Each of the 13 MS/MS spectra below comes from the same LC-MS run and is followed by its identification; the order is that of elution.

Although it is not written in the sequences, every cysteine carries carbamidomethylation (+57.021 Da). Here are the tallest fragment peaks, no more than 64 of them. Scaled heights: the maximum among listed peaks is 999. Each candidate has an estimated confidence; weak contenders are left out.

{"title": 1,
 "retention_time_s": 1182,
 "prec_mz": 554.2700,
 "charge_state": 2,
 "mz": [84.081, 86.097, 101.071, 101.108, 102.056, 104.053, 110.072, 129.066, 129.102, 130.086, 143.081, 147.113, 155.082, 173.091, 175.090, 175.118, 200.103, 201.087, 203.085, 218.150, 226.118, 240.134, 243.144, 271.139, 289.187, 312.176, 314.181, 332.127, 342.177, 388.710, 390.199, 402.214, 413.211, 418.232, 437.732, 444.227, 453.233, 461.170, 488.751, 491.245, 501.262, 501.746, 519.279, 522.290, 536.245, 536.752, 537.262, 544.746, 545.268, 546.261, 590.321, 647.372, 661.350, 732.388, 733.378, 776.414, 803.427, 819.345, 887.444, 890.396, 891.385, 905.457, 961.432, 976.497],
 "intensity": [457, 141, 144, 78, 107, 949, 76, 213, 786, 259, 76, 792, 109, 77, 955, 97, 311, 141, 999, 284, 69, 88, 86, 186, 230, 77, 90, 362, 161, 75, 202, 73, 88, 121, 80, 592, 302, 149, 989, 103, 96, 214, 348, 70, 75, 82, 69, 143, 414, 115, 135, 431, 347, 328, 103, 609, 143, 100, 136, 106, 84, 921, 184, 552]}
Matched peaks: y1 (147.113) | y2 (218.150) | y3 (289.187) | y4 (418.232) | y5 (519.279) | y6 (647.372) | y7 (776.414) | y7^2+ (388.710) | y8 (905.457) | y8^2+ (453.233) | y9 (976.497) | y9^2+ (488.751) | b2 (203.085) | b3 (332.127) | b4 (461.170) | b8 (890.396) | b9 (961.432) | y1-18 (129.102) | y1-17 (130.086) | y5-18 (501.262) | y8-18 (887.444) | y8-18^2+ (444.227) | a2 (175.090) | p-18^2+ (545.268) | internal AA (143.081) | internal AE-28 (173.091) | internal AE (201.087) | imm K-17 (84.081) | imm K (101.108) | imm E (102.056) | imm M (104.053)
Proposed sequence: MAEEKTEAAK [high]
Stretches of unproven order: none

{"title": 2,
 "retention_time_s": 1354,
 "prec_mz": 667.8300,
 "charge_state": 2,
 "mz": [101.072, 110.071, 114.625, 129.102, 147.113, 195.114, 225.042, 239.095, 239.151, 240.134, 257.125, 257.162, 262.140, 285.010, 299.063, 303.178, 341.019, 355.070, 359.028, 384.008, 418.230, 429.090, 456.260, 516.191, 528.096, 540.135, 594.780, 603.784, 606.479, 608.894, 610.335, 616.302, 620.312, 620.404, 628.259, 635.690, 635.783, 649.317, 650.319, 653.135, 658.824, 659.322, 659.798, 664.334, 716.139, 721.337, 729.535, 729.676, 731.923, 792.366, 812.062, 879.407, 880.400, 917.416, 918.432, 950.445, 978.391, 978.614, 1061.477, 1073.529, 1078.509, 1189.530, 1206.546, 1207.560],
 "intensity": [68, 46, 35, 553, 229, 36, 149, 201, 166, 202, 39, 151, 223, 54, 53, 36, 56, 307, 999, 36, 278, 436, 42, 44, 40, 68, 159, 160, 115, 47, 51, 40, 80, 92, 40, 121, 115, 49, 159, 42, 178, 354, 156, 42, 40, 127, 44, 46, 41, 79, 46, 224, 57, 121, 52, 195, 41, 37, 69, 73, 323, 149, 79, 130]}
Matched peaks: y1 (147.113) | y2 (262.140) | y4 (418.230) | y7 (721.337) | y8 (792.366) | y9 (879.407) | y10 (950.445) | y11 (1078.509) | y12 (1206.546) | y12^2+ (603.784) | b2 (257.162) | b4 (456.260) | b11 (1073.529) | b12^2+ (594.780) | y1-18 (129.102) | y6-18 (616.302) | y11-17 (1061.477) | y12-17 (1189.530) | b2-18 (239.151) | b2-17 (240.134) | p-18^2+ (658.824) | p-17^2+ (659.322) | internal QQ (257.125) | imm Q (101.072)
Proposed sequence: KQQASASTDGVDK [high]
Stretches of unproven order: S7-D9, G10-V11

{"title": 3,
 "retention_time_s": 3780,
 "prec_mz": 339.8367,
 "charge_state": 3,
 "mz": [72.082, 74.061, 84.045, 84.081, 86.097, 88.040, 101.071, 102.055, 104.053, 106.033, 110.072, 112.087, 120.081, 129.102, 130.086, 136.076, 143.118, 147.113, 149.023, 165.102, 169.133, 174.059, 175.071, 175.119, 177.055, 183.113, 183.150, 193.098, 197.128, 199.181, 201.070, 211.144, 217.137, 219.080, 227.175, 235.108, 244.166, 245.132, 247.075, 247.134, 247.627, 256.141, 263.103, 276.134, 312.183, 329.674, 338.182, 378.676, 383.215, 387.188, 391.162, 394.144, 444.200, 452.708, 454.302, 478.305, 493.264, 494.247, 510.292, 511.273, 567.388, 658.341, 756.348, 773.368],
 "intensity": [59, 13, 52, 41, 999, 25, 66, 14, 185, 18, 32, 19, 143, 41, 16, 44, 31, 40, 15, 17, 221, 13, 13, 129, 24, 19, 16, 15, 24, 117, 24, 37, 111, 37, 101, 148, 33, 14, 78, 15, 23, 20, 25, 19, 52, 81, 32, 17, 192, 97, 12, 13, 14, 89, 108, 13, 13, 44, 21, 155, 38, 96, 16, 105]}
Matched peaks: y1 (175.119) | y3 (383.215) | y4 (511.273) | y4^2+ (256.141) | y5 (658.341) | y5^2+ (329.674) | y6 (773.368) | y6^2+ (387.188) | y7^2+ (452.708) | b2 (245.132) | y4-18 (493.264) | y4-17 (494.247) | y4-17^2+ (247.627) | y6-17 (756.348) | y6-17^2+ (378.676) | a2 (217.137) | internal MD-28 (219.080) | internal DF-28 (235.108) | internal MD (247.075) | internal DF (263.103) | internal FQ (276.134) | internal DFQ (391.162) | internal MDF (394.144) | imm Q-17 (84.045) | imm L/I (86.097) | imm D (88.040) | imm Q (101.071) | imm M (104.053) | imm H (110.072) | imm R-17 (112.087) | imm F (120.081)
Proposed sequence: LMDFQAHR [high]
Stretches of unproven order: A6-H7

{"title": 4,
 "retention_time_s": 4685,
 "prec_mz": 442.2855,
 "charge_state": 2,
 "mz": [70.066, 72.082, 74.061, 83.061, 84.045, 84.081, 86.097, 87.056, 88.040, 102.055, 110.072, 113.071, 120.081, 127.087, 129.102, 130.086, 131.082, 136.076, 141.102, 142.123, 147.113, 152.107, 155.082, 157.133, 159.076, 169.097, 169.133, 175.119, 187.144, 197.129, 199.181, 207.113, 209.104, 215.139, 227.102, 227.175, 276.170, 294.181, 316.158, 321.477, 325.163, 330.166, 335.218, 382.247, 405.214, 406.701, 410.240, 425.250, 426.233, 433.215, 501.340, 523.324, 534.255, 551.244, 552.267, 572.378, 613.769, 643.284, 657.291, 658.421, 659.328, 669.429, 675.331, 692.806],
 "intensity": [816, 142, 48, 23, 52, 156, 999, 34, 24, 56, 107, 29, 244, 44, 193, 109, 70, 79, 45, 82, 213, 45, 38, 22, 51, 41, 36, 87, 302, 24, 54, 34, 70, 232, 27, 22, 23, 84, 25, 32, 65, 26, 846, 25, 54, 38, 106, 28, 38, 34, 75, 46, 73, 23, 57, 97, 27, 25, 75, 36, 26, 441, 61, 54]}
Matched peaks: y1 (147.113) | y5 (501.340) | y6 (572.378) | y7 (669.429) | y7^2+ (335.218) | b2 (215.139) | y1-18 (129.102) | y1-17 (130.086) | b2-18 (197.129) | b3-18 (294.181) | a2 (187.144) | internal PA-28 (141.102) | internal PA (169.097) | internal PAGLA (410.240) | internal PAGLAI (523.324) | imm P (70.066) | imm T (74.061) | imm K-17 (84.081) | imm L/I (86.097)
Proposed sequence: LTPAGLAIK [fairly high]
Stretches of unproven order: L1-T2, G5-I8

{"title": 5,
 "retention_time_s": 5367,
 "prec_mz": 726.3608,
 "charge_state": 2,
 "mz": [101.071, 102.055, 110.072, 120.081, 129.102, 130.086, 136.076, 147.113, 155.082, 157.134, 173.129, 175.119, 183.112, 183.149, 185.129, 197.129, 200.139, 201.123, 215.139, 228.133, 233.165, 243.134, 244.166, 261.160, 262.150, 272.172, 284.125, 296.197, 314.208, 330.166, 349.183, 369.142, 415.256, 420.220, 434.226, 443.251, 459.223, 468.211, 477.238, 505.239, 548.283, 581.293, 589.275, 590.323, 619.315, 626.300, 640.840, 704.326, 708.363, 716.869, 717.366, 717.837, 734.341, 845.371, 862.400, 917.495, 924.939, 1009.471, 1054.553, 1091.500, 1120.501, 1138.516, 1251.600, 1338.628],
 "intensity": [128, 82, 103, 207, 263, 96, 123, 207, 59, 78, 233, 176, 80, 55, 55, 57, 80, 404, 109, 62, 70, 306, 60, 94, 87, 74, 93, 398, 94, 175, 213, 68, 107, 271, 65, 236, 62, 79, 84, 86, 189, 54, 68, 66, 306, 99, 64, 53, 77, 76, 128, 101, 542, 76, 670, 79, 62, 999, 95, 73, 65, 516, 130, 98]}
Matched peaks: y1 (175.119) | y2 (262.150) | y3 (349.183) | y4 (420.220) | y5 (548.283) | y6 (619.315) | y7 (734.341) | y8 (862.400) | y9 (1009.471) | y9^2+ (505.239) | y10 (1138.516) | y11 (1251.600) | y11^2+ (626.300) | y12 (1338.628) | b2 (201.123) | b3 (314.208) | b4 (443.251) | b5 (590.323) | y8-17 (845.371) | y10-18 (1120.501) | b2-18 (183.112) | b3-18 (296.197) | a2 (173.129) | a4 (415.256) | internal LE-28 (215.139) | internal LE (243.134) | internal SLE (330.166) | internal SLEF (477.238) | imm Q (101.071) | imm E (102.055) | imm F (120.081)
Proposed sequence: LSLEFQDAQASSR [high]
Stretches of unproven order: none

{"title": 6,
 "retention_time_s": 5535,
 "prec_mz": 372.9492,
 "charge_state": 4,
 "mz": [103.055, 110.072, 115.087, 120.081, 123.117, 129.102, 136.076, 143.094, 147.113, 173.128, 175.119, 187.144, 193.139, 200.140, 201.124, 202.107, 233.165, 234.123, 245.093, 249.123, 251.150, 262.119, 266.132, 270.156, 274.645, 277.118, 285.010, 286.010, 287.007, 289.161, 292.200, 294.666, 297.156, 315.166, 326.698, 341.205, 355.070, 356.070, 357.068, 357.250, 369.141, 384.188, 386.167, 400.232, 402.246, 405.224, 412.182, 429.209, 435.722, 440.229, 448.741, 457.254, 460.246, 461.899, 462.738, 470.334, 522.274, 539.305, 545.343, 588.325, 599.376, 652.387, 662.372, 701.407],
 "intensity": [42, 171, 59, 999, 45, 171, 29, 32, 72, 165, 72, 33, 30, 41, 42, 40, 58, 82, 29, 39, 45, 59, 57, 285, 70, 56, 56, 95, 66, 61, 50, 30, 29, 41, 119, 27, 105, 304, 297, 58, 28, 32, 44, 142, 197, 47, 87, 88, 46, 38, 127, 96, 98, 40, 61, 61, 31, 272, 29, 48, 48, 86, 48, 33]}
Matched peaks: y1 (175.119) | y2 (289.161) | y3 (402.246) | y4 (539.305) | y4^2+ (270.156) | y5 (652.387) | y5^2+ (326.698) | y6^2+ (400.232) | y7^2+ (457.254) | b2 (200.140) | b3 (315.166) | b4 (429.209) | y4-17 (522.274) | y7-17^2+ (448.741) | b3-18 (297.156) | b4-17 (412.182) | internal NF-28 (234.123) | internal LH (251.150) | internal NF (262.119) | imm H (110.072) | imm F (120.081)
Proposed sequence: AKDNFNFLHLNR [high]
Stretches of unproven order: A1-K2

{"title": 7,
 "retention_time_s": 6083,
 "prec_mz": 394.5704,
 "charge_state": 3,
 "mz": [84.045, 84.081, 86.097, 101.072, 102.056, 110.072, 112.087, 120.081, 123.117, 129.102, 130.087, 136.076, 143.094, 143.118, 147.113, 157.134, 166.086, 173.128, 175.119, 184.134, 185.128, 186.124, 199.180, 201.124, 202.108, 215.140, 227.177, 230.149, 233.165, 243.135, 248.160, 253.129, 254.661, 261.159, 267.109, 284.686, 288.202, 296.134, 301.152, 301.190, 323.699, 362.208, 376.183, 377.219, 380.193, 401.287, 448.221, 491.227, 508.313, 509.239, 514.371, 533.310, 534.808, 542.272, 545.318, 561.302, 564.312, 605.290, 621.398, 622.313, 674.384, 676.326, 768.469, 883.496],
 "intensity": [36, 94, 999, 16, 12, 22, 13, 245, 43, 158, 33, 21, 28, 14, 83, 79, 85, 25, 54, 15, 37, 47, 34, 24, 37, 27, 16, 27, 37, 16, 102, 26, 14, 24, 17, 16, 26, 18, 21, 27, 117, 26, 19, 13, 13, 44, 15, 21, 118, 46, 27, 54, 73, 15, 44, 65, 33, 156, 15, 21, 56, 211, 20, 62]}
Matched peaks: y1 (147.113) | y2 (248.160) | y4 (508.313) | y4^2+ (254.661) | y5 (621.398) | y6 (768.469) | y7 (883.496) | y9^2+ (534.808) | b5 (561.302) | b6 (674.384) | y1-18 (129.102) | y1-17 (130.087) | y2-18 (230.149) | y3-18 (377.219) | a2 (143.118) | a5 (533.310) | internal GK (186.124) | internal IL-28 (199.180) | internal IL (227.177) | internal FI-28 (233.165) | internal FI (261.159) | internal GKD (301.152) | internal LFT (362.208) | internal GKDF (448.221) | imm K-17 (84.081) | imm L/I (86.097) | imm F (120.081)
Proposed sequence: IGKDFILFTK [high]
Stretches of unproven order: G2-K3, L7-F8

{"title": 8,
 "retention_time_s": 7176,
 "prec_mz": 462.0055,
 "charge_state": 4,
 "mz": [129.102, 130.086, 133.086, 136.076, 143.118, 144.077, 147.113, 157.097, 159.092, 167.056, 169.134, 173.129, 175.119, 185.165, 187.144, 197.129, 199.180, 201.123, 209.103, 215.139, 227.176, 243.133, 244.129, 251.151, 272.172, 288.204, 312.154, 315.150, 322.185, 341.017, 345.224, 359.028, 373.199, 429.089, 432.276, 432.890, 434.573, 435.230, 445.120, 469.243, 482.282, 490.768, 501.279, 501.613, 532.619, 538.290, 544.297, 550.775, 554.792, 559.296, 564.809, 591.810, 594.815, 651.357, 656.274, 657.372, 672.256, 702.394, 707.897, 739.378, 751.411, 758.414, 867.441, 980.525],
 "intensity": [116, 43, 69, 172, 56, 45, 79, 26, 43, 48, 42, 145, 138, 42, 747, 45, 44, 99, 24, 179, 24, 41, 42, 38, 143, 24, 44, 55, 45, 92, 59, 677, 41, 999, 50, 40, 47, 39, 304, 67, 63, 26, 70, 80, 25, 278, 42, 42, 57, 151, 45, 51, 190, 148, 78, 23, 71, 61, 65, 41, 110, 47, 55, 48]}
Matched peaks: y1 (175.119) | y2 (288.204) | y3 (345.224) | y4 (482.282) | y6 (739.378) | y7 (867.441) | y8 (980.525) | y8^2+ (490.768) | y9^2+ (559.296) | y9^3+ (373.199) | y10^2+ (594.815) | y11^2+ (651.357) | y11^3+ (434.573) | y12^2+ (707.897) | y13^2+ (751.411) | y13^3+ (501.279) | b2 (215.139) | b5 (544.297) | b2-18 (197.129) | a2 (187.144) | internal LAH (322.185) | y13^3+ isotope (501.613)
Proposed sequence: TLESLLAHLQEQHGLR [high]
Stretches of unproven order: T1-L2, E11-Q12

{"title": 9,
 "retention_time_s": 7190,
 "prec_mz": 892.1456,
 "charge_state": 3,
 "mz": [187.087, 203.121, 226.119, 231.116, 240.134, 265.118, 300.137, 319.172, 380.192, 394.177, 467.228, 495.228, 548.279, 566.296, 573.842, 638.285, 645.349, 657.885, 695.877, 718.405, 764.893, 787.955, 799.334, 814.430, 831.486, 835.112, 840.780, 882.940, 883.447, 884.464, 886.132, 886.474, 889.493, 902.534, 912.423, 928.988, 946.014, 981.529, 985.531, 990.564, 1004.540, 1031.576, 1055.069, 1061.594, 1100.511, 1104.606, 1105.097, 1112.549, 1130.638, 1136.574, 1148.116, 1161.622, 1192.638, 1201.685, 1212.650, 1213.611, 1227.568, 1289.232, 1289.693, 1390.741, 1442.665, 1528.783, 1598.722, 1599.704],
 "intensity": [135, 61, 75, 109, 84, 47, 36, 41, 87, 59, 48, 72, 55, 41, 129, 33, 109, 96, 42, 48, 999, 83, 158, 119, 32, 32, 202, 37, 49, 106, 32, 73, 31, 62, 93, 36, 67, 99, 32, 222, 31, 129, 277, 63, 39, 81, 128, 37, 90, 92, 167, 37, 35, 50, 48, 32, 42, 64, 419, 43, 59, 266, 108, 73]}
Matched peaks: y10^2+ (573.842) | y12^2+ (657.885) | y14^2+ (787.955) | y17^2+ (946.014) | y18^2+ (981.529) | y19^2+ (1055.069) | y20^2+ (1104.606) | y21^2+ (1148.116) | y23^3+ (840.780) | b4 (380.192) | b5 (467.228) | b6 (566.296) | b11 (1100.511) | b6-18 (548.279) | p-18^3+ (886.132) | p-17^3+ (886.474)
Proposed sequence: PGPQSVFANSDLFPAPPQIPSRPVR [fairly high]
Stretches of unproven order: P1-G2, P3-Q4, N9-D11, L12-F13, P14-A15, P16-R25

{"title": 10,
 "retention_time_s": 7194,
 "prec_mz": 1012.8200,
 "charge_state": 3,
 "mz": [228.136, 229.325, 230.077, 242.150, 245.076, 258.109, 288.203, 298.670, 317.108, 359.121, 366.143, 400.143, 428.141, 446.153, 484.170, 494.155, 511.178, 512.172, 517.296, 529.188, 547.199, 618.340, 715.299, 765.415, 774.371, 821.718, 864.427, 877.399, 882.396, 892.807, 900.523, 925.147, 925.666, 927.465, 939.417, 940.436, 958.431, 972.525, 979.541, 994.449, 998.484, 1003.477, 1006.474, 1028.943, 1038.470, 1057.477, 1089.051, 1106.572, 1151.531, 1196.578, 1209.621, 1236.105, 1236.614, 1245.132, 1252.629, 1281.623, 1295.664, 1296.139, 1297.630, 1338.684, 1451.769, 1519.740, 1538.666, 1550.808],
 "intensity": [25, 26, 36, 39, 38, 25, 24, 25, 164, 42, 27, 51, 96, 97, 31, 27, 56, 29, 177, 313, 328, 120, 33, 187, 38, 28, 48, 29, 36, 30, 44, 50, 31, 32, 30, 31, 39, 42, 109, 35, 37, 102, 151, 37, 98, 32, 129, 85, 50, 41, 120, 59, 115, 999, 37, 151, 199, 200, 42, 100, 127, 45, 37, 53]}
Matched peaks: y5 (517.296) | y6 (618.340) | y7 (765.415) | y9 (979.541) | y11 (1209.621) | y12 (1338.684) | y13 (1451.769) | y14 (1550.808) | y20^2+ (1089.051) | y22^2+ (1196.578) | y23^2+ (1245.132) | y24^2+ (1295.664) | b4 (317.108) | b5 (446.153) | b6 (547.199) | b20^2+ (1028.943) | y23-18^2+ (1236.105) | y23-17^2+ (1236.614) | b5-18 (428.141) | b6-18 (529.188) | p-18^3+ (1006.474) | internal GGD (230.077) | internal DE (245.076) | internal GGDE (359.121)
Proposed sequence: SGGDETPSQSSDISHVLETETIFTPSSVK as its M+1 isotope [fairly high]
Stretches of unproven order: S1-D4, S8-Q9, S10-H15, T19-E20, T21-I22, P25-K29

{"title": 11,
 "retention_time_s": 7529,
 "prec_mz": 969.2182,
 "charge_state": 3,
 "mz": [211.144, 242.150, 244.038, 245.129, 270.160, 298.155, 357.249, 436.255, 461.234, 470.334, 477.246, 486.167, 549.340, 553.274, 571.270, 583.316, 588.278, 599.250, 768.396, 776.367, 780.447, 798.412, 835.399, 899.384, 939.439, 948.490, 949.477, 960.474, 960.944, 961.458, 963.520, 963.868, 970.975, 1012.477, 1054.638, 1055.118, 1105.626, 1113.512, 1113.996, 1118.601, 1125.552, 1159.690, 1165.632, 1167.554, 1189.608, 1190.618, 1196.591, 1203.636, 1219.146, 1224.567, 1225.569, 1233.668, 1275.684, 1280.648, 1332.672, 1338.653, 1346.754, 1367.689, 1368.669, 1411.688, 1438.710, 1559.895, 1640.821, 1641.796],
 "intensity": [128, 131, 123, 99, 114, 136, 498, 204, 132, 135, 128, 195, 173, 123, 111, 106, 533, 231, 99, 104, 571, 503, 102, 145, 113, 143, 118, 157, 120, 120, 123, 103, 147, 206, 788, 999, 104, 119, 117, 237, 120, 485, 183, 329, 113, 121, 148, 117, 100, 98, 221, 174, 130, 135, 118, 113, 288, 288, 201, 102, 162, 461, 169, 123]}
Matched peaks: y3 (357.249) | y4 (470.334) | y14 (1559.895) | y14^2+ (780.447) | y21^2+ (1159.690) | b2 (245.129) | b6 (588.278) | b8 (798.412) | b12 (1233.668) | b13 (1346.754) | internal QPLP (436.255) | internal PPLQI (549.340)
Proposed sequence: PFGTGQPLPPLQIPQQTAQHSIVLPLK [fairly high]
Stretches of unproven order: P1-F2, G3-Q6, P7-L8, P9-Q12, P14-V23, P25-K27

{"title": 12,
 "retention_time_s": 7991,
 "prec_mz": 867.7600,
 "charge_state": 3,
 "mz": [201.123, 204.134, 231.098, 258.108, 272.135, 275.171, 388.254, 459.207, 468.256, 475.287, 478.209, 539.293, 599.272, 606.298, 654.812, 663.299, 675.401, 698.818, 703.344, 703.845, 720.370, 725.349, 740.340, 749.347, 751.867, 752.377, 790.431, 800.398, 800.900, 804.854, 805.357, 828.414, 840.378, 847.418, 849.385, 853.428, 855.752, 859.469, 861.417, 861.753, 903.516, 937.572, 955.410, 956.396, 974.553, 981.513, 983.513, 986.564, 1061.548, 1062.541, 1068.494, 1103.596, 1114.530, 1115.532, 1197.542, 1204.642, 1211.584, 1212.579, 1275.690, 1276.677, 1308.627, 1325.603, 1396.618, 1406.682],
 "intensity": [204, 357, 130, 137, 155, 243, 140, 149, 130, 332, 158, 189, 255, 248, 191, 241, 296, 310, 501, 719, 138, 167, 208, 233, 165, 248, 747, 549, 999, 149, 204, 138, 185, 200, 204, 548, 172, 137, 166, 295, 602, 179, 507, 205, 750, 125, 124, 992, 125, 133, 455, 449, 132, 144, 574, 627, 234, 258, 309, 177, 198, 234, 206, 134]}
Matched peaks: y2 (204.134) | y3 (275.171) | y4 (388.254) | y5 (475.287) | y7 (675.401) | y8 (790.431) | y9 (903.516) | y10 (974.553) | y11 (1103.596) | y12 (1204.642) | y13 (1275.690) | b2 (272.135) | b4 (468.256) | b5 (539.293) | b7 (725.349) | b8 (840.378) | b9 (955.410) | b9^2+ (478.209) | b10 (1068.494) | b11 (1197.542) | b11^2+ (599.272) | b12 (1325.603) | b12^2+ (663.299) | b13 (1396.618) | b13^2+ (698.818) | b14^2+ (749.347) | b16^2+ (849.385) | b14-18^2+ (740.340) | b15-18^2+ (804.854) | b15-17^2+ (805.357) | p-18^3+ (861.417) | p-17^3+ (861.753) | internal SI (201.123) | internal TE (231.098) | internal EQ (258.108)
Proposed sequence: DRPVAGEDDLEQATEALDSISLAGK as its M+1 isotope [fairly high]
Stretches of unproven order: D1-R2, P3-V4, G6-E7, S19-I20, G24-K25

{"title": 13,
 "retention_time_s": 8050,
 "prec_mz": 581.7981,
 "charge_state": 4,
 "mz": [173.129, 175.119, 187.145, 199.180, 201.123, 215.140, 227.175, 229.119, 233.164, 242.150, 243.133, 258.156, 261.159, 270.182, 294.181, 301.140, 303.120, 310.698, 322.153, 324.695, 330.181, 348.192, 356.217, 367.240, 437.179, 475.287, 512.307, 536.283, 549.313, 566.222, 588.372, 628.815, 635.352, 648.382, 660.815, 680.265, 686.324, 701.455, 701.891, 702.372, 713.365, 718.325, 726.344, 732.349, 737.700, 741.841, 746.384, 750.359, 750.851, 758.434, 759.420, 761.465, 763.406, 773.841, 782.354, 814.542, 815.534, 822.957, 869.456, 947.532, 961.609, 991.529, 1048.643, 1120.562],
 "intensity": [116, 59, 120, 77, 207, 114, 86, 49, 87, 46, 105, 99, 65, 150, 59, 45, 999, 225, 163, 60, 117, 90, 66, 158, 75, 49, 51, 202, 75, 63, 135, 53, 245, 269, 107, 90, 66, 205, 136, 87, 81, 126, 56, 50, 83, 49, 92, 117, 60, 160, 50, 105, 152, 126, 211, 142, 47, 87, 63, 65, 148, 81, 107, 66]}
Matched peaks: y1 (175.119) | y2 (322.153) | y3 (437.179) | y4 (566.222) | y5 (680.265) | y10^2+ (660.815) | y11^2+ (718.325) | y12^2+ (782.354) | y18^3+ (737.700) | b5 (549.313) | b6 (648.382) | b6^2+ (324.695) | b7 (761.465) | b12^2+ (701.891) | b13^2+ (758.434) | b14^2+ (822.957) | y2-64 (258.156) | y10-64^2+ (628.815) | y11-64^2+ (686.324) | y12-64^2+ (750.359) | y12-17^2+ (773.841)
Proposed sequence: LGLHQVLQDLREIENEDM(ox)R [high]
Stretches of unproven order: G2-Q5, L10-E12

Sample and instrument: The biological material was derived from Homo sapiens. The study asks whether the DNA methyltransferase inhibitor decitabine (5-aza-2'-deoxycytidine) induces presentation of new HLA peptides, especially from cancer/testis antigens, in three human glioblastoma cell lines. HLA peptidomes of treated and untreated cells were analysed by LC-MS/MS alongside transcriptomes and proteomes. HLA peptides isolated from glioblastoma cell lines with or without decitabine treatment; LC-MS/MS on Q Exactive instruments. Sample conditions: material: glioblastoma cell line cells. Acquired with HCD fragmentation.